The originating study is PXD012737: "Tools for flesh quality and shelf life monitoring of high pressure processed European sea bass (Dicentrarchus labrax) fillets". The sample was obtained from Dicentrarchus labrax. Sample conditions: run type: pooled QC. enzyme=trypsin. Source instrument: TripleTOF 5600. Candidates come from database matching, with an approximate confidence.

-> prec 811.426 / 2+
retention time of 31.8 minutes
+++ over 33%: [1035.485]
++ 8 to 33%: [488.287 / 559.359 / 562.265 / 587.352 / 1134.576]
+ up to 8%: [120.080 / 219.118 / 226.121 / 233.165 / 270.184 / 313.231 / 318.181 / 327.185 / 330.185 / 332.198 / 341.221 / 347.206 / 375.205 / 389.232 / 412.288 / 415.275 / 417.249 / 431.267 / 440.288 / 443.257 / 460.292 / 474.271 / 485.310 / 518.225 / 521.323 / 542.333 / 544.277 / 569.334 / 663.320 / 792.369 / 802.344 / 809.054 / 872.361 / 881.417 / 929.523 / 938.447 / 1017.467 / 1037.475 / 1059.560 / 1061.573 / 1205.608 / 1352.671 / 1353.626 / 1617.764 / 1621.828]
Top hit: GVLFAVPGAFTPGC[Propionamide]SK (almost certain)
Modified residues: propionamide on C14 | Bonds covered: 8 of 15 | Precursor neutral mass: 1620.837 Da
What each peak is:
562.265	y5
663.320	y6
881.417	y8
938.447	y9
1035.485	y10
1134.576	y11
1205.608	y12
1352.671	y13
270.184	b3
417.249	b4
488.287	b5
587.352	b6
792.369	y7-H2O
1017.467	y10-H2O
569.334	b6-H2O
460.292	a5
559.359	a6
226.121	int PGA
318.181	int FAV
332.198	int LFA
431.267	int VLFA
120.080	imm F